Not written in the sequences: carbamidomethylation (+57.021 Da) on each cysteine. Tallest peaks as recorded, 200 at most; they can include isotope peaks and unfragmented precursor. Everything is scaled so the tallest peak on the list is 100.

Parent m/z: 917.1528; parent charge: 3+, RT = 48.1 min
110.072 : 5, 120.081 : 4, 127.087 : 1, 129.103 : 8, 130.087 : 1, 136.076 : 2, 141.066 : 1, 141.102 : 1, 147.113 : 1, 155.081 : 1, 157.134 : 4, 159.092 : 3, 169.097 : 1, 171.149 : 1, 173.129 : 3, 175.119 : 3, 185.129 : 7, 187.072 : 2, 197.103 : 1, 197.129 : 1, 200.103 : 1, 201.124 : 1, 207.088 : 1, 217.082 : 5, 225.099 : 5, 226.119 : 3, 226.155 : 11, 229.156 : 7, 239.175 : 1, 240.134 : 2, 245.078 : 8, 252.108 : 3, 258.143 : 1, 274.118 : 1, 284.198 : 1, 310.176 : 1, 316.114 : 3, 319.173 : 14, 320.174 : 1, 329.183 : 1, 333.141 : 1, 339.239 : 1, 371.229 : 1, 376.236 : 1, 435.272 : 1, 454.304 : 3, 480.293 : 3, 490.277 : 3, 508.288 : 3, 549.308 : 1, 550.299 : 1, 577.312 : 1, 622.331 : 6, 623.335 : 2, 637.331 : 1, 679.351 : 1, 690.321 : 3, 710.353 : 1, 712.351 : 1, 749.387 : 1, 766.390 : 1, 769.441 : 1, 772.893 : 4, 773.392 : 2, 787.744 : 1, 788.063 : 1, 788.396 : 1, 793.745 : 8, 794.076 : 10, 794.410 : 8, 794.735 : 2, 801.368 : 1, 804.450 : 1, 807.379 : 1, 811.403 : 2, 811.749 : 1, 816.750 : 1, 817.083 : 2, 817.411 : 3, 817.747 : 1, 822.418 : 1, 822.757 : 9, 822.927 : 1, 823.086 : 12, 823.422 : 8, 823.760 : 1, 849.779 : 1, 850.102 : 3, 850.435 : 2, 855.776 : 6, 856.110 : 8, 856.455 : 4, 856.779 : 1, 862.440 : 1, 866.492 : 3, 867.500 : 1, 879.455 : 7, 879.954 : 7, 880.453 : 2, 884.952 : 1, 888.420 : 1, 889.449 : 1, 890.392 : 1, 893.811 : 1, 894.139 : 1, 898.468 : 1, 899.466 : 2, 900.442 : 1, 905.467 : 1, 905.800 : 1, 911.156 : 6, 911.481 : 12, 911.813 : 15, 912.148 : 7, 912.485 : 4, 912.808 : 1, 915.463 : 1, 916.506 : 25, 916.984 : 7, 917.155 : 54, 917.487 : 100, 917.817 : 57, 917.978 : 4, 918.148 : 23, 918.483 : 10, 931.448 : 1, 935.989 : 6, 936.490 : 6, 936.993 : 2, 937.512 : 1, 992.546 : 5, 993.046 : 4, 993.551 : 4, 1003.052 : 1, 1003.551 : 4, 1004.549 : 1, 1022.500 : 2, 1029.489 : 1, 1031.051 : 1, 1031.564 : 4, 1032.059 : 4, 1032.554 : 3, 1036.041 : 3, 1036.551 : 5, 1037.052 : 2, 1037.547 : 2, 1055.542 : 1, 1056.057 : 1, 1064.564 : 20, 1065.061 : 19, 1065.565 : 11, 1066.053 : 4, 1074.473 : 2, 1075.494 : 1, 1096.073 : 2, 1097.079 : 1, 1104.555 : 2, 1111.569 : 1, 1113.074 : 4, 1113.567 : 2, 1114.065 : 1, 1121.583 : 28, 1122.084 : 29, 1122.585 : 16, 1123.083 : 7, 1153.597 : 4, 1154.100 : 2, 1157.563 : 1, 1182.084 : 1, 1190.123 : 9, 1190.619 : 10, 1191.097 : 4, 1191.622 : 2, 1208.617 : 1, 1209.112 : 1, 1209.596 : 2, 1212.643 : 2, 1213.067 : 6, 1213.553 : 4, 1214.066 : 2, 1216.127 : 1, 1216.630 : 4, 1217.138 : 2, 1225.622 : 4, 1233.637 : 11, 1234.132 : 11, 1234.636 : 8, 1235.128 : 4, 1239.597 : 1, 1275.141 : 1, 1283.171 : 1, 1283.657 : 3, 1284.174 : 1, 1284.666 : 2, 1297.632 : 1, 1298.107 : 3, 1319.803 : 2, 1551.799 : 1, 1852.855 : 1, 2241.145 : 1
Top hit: ALVSHNGSLINVGSLLQRAEQQDSGR
Confidence: 90%
Not ruled out: none found
Precursor error: +3.6 ppm
Matched intensity: 68%
Taxon: Homo sapiens
Residues whose order the peaks leave open: A1-L2, G13-R18, A19-E20, Q21-D23, S24-G25
Fragment annotation: imm H (110.072); a2 (157.134); internal SL-28 (173.129); y1 (175.119); b2 (185.129); internal SH-28 (197.103); internal SL (201.124); internal SH-18 (207.088); internal SH (225.099); internal GSL-18 (240.134); internal HN (252.108); internal GSL (258.143); b3 (284.198); y3 (319.173); y3 13C (320.174); b4 (371.229); a5 (480.293); b5-18 (490.277); b5 (508.288); b6 (622.331); b6 13C (623.335); b7 (679.351); y6 (690.321); b8 (766.390); y14^2 (772.893); y14^2 13C (773.392); y15^2 (822.418); y23^3 (822.757); y15^2 13C (822.927); y23^3 13C (823.086); y23^3 13C2 (823.422); y23^3 13C3 (823.760); y24^3 (855.776); y24^3 13C (856.110); b9-17 (862.440); b9 (879.455); b9 13C (880.453); y8 (890.392); precursor-18^3 (911.156); precursor-17^3 (911.481); precursor-17^3 13C (911.813); precursor-17^3 13C2 (912.148); precursor-17^3 13C3 (912.485); precursor^3 (917.155); precursor^3 13C (917.487); precursor^3 13C2 (917.817); precursor^3 13C3 (918.148); y17^2 (935.989); y17^2 13C (936.490); y17^2 13C2 (936.993); b10 (992.546); b10 13C (993.551); y9-17 (1029.489); y19^2 (1036.041); y19^2 13C (1036.551); y19^2 13C2 (1037.052); y19^2 13C3 (1037.547); y20-18^2 (1055.542); y20-17^2 (1056.057); y20^2 (1064.564); y20^2 13C (1065.061); y20^2 13C2 (1065.565); y21-17^2 (1113.074); y21-17^2 13C (1113.567); y21-17^2 13C2 (1114.065); y21^2 (1121.583); y21^2 13C (1122.084); y21^2 13C2 (1122.585); y21^2 13C3 (1123.083); y22^2 (1190.123); y22^2 13C (1190.619); b23^2 (1216.127); y23^2 (1233.637); y23^2 13C (1234.132); y23^2 13C2 (1234.636); y23^2 13C3 (1235.128); y24^2 (1283.171)

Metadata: Species sampled: Homo sapiens. The proteins had been digested by trypsin. Fragmentation was carried out by HCD.